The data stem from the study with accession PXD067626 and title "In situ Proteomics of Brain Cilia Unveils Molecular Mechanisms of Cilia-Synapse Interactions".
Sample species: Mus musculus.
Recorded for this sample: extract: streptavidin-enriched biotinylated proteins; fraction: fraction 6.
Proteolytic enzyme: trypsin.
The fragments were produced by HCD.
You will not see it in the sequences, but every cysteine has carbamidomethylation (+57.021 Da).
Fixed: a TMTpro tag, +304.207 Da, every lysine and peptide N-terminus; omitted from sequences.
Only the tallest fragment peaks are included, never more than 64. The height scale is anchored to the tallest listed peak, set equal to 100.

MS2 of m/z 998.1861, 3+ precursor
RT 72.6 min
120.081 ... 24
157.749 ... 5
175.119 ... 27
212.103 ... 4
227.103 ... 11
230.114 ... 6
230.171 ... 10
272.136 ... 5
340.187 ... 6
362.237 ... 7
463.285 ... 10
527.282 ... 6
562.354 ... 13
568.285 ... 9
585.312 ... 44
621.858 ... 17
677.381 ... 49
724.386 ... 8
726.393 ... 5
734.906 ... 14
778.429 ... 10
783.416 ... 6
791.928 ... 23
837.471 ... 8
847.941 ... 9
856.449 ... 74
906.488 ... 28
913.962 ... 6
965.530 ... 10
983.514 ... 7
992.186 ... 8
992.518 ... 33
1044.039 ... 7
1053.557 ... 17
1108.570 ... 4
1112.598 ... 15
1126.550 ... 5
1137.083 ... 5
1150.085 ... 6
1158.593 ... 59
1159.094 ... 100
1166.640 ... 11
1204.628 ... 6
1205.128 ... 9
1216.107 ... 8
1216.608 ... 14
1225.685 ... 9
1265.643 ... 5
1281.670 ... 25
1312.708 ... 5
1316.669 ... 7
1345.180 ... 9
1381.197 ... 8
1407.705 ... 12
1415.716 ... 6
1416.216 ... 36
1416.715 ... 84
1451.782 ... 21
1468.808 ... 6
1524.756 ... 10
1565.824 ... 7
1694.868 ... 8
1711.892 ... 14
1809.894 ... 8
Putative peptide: GTVDTQFIDENPELFQLRPAQNR (very high)
PTMs: only the fixed ones | Chemical formula: C125[13C]7H207N35[15N]2O42 | Monoisotopic mass: 2991.5375 Da | Precursor mass error: -0.3 ppm | Explained intensity: 80% | Bond coverage: 14 of 22 | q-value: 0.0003 | Termini: one end was not made by the enzyme | Stretches of unproven order: P12-E13, L14-R18, P19-N22
Assignments: 120.081: Imm-F; 175.119: y1; 212.103: int(NP); 227.103: int(PE); 230.114: int(TQ); 272.136: y2-NH3; 340.187: int(PEL); 362.237: b1; 463.285: b2; 562.354: b3; 568.285: y5-NH3; 585.312: y5; 621.858: y10(2+); 677.381: b4; 724.386: y6-NH3; 726.393: y12-NH3(2+); 734.906: y12(2+); 778.429: b5; 783.416: y13-NH3(2+); 791.928: y13(2+); 837.471: y7-NH3; 847.941: y14-NH3(2+); 856.449: y14(2+); 906.488: b6; 913.962: y15(2+); 965.530: y8-NH3; 992.186: parent-H2O(3+); 992.518: parent-NH3(3+); 1044.039: y17(2+); 1053.557: b7; 1112.598: y9-NH3; 1150.085: y19-NH3(2+); 1158.593: y19(2+); 1159.094: y19(2+) iso1; 1166.640: b8; 1204.628: b18(2+); 1205.128: b18(2+) iso1; 1216.107: y20(2+); 1216.608: y20(2+) iso1; 1225.685: y10-NH3; 1265.643: y21(2+); 1281.670: b9; 1451.782: y12-NH3; 1468.808: y12; 1524.756: b11; 1565.824: y13-NH3; 1694.868: y14-NH3; 1711.892: y14; 1809.894: y15-NH3